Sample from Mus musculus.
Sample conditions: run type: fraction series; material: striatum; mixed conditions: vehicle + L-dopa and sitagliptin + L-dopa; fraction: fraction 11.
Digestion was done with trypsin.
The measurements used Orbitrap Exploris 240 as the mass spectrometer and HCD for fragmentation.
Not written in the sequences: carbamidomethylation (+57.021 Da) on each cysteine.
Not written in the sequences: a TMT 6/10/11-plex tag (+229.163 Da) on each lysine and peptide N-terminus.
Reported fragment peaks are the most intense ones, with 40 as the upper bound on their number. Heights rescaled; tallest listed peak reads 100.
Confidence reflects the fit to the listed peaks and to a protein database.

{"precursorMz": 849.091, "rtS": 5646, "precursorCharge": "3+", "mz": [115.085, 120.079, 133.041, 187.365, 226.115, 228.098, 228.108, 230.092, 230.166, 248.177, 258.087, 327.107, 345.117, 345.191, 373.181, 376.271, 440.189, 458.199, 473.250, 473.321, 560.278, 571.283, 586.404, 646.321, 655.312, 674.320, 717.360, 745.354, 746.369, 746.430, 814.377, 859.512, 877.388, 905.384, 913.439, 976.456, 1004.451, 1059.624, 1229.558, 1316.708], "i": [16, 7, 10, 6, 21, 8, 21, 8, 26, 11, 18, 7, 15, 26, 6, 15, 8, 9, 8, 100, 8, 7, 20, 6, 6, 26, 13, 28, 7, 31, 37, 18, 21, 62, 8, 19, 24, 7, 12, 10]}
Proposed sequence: N[Deamidated]AGSNACVPQPCSLLCLPK 0.99
Modified residues: deamidation on N1; Formula: C102[13C]8H183N27[15N]2O33S3; Share of listed intensity explained: 80%; Backbone bonds with an ion: 14 of 18; Protein match: Sortilin-related receptor (Sorl1, O88307); Protein positions: 1015-1033; Protein's organism: Mus musculus
What each peak is: 133.041: immonium C(cam) | 226.115: internal PQ | 230.092: internal PC-CO | 230.166: intact tag | 258.087: internal PC | 327.107: internal PCS-H2O | 345.117: internal PCS | 345.191: b1 | 376.271: y1 | 458.199: internal PCSL | 473.250: b3 | 473.321: y2 | 560.278: b4 | 571.283: internal PCSLL | 586.404: y3 | 646.321: a5 | 674.320: b5 | 717.360: a6 | 745.354: b6 | 746.430: y4 | 859.512: y5 | 877.388: a7 | 905.384: b7 | 976.456: a8 | 1004.451: b8 | 1059.624: y7 | 1229.558: b10 | 1316.708: y9